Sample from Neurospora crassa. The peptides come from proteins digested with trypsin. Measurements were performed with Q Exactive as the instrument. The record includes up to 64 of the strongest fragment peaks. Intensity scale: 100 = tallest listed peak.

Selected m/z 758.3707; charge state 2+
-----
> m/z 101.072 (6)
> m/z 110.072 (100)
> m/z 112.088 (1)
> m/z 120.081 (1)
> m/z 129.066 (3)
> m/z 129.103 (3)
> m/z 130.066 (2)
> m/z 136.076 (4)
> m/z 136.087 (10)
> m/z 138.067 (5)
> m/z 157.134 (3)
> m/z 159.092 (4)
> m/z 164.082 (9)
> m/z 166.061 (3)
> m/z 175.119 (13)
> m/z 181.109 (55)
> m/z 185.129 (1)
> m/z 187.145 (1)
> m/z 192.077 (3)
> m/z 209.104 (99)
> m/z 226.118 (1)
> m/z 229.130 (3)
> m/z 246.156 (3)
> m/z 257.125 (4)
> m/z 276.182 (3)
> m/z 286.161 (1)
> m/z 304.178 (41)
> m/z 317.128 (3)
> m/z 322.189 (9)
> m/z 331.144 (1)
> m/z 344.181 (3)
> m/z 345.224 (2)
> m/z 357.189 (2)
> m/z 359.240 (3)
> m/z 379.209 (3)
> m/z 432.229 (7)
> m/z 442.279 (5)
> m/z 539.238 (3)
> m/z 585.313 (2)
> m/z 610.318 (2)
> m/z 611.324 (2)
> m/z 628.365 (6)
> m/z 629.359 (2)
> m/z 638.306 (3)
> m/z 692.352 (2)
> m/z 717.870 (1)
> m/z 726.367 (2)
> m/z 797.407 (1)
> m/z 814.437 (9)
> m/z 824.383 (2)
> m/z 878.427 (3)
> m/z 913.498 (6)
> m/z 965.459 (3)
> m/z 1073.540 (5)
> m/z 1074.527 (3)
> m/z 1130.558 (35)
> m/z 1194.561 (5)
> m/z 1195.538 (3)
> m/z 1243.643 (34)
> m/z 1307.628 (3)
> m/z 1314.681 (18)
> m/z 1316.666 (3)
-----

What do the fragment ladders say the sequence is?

The precursor's neutral mass is 1514.727 Da, given m/z 758.3707 and charge 2+.

Beginning at water plus a proton (19.018), read the y ions from the C-terminus:
y1 175.119: +156.101 = R
y2 246.156: +71.037 = A
y3 359.240: +113.084 = L/I
y5 692.352: +333.112 = perhaps M(+15.99) + W (order unknown)
y6 878.427: +186.075 = W
y? 1194.561: +316.134 = perhaps C(+57.02) + R (order unknown)
y? 1307.628: +113.067 = L/I
From the last y ion to the intact peptide (MH+): 208.11 = perhaps A + H (order unknown)

The b series is read from the N-terminus and starts from a proton (1.007):
b2 209.104: +208.097 = perhaps A + H (order unknown)
b3 322.189: +113.085 = L/I
b4 379.209: +57.020 = G
b5 539.238: +160.029 = C(+57.02)
b6 638.306: +99.068 = V
b7 824.383: +186.077 = W

From these steps alone: <gap 208.097>LGC[Carbamidomethyl]VW<gap 333.112>LAR. L is written for L/I.

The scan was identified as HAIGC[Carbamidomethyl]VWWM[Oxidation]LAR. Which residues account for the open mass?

Gap 208.097 -> HA (208.096)
Gap 333.112 -> WM[Oxidation] (333.115)
The peptide's calculated mass is 1514.727 Da.

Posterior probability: 0.99
Fragment annotation:
110.072 Imm-H
209.104 b_2
181.109 a_2
304.178 b_3-H2O
1130.558 y_9-CH4SO
1243.643 y_10-CH4SO
1314.681 y_11-CH4SO
175.119 y_1
322.189 b_3
814.437 y_6-CH4SO
913.498 y_7-CH4SO
1194.561 y_9
1073.540 y_8-CH4SO
442.279 y_4-CH4SO
159.092 Imm-W
1307.628 y_10
539.238 b_5
638.306 b_6
157.134 internal AI-CO
379.209 b_4
878.427 y_6
246.156 y_2
317.128 internal GC[Carbamidomethyl]V
359.240 y_3
229.130 y_2-NH3
692.352 y_5
824.383 b_7
726.367 precursor-CH4SO++
185.129 internal AI
331.144 internal IGC[Carbamidomethyl]
112.088 Imm-R-NH3